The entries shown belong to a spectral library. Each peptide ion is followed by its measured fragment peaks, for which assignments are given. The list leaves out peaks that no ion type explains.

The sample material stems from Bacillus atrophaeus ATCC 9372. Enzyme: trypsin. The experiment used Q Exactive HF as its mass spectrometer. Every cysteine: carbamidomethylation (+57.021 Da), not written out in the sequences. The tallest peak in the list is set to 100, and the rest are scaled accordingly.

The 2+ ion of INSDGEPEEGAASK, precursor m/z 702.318
147.113 Th / 4 y1
174.087 Th / 4 internal NS-CO
187.071 Th / 6 internal GE
200.139 Th / 7 a2
202.082 Th / 8 internal NS
211.107 Th / 10 b2-NH3
227.101 Th / 4 internal EP
228.134 Th / 32 b2
234.144 Th / 5 y2
260.087 Th / 4 internal SDG
298.138 Th / 3 b3-NH3
302.098 Th / 3 internal DGE
305.182 Th / 7 y3
315.166 Th / 7 b3
317.109 Th / 4 internal NSD
374.127 Th / 3 internal NSDG
389.127 Th / 5 internal SDGE
394.692 Th / 6 y8++
413.167 Th / 5 b4-NH3
430.192 Th / 4 b4
433.241 Th / 11 y5
484.201 Th / 3 internal PEEGA
555.236 Th / 5 internal PEEGAA
562.278 Th / 8 y6
598.239 Th / 4 b6-H2O
599.232 Th / 5 b6-NH3
636.770 Th / 4 y13-H2O++
770.361 Th / 3 y8-H2O
788.377 Th / 100 y8
974.442 Th / 21 y10
1089.467 Th / 12 y11
1176.499 Th / 30 y12
1290.534 Th / 6 y13
Est. probability: 99%

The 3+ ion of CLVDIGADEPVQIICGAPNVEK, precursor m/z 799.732
169.133 Th / 21 internal PV-CO
197.128 Th / 21 internal PV
244.093 Th / 11 internal GAD
245.075 Th / 12 internal DE
246.126 Th / 21 a2
274.122 Th / 28 b2
276.156 Th / 11 y2
311.171 Th / 12 internal PNV
325.186 Th / 41 internal PVQ
373.189 Th / 20 b3
437.705 Th / 11 y8++
440.212 Th / 14 internal PNVE
488.214 Th / 28 b4
586.320 Th / 75 y5
601.304 Th / 21 b5
657.354 Th / 12 y6
714.380 Th / 58 y7
729.348 Th / 14 b7
844.394 Th / 12 b8
845.396 Th / 12 b8 13C
874.405 Th / 100 y8
973.425 Th / 54 b9
987.491 Th / 61 y9
1100.574 Th / 29 y10
1169.543 Th / 15 b11
Est. probability: 99%

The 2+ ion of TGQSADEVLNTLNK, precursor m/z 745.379
129.102 Th / 82 y1-H2O
131.081 Th / 13 a2
147.112 Th / 22 y1
159.076 Th / 42 b2
186.087 Th / 18 internal GQ
216.097 Th / 18 internal QS
261.155 Th / 60 y2
269.123 Th / 14 b3-H2O
287.134 Th / 48 b3
327.202 Th / 19 internal VLN
374.166 Th / 18 b4
374.237 Th / 20 y3
475.287 Th / 35 y4
589.329 Th / 64 y5
657.336 Th / 19 y12-H2O++
702.411 Th / 84 y6
801.486 Th / 46 y7
930.526 Th / 41 y8
1045.551 Th / 82 y9
1116.585 Th / 68 y10
1203.624 Th / 100 y11
Est. probability: 99%